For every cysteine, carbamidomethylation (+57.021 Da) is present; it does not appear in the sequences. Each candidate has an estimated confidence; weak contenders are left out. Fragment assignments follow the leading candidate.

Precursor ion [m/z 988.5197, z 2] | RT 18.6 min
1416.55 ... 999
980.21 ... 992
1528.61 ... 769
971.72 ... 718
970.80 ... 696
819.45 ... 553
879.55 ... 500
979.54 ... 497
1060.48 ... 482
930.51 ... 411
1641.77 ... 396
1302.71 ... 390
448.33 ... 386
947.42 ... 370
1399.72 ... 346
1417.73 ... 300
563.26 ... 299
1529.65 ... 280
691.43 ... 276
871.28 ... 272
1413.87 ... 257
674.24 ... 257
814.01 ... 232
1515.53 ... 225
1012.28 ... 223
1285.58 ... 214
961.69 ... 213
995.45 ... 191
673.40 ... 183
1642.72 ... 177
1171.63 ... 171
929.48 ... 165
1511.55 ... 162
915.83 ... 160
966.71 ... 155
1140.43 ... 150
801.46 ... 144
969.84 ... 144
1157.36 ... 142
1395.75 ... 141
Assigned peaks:
  448.33 y4
  563.26 y5
  673.40 y6-H2O
  674.24 b6
  691.43 y6
  801.46 y7-H2O
  819.45 y7
  879.55 y15^2
  929.48 y8-H2O
  947.42 y8
  979.54 precursor-H2O^2
  1060.48 y9
  1140.43 b10-NH3
  1157.36 b10
  1171.63 y10-NH3
  1285.58 b11
  1302.71 y11
  1395.75 b12-H2O
  1413.87 b12
  1416.55 y12
  1417.73 y12 isotope
  1511.55 b13-NH3
  1515.53 y13
  1528.61 b13
  1529.65 b13 isotope
  1641.77 b14
  1642.72 b14 isotope
Putative peptide: FANQVNNQIQKQDLTSK - high, 99%
Modified residues: none
Molecular formula: C84H138N26O29
Mass error: +6.3 ppm
Backbone bonds with an ion: 11 of 16
Protein match: Extracellular protein (lp_2809, F9URS2)
Residues: 156-172
Taxon: Lactiplantibacillus plantarum
Order taken from the database: F1-A2, N3-Q4, N7-Q8, T15-K17

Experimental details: The origin of the sample is Lactiplantibacillus plantarum WCFS1. Sample conditions: strain: WCFS1; material: culture supernatant proteins; medium: chemically defined medium; extract: TCA precipitation, SDS-PAGE gel slices; genotype: lgt deletion mutant; fraction: gel slice 5. The proteins had been digested by trypsin. Which instrument and fragmentation? LTQ Orbitrap and CID. Fragment tolerance: 0.5 m/z.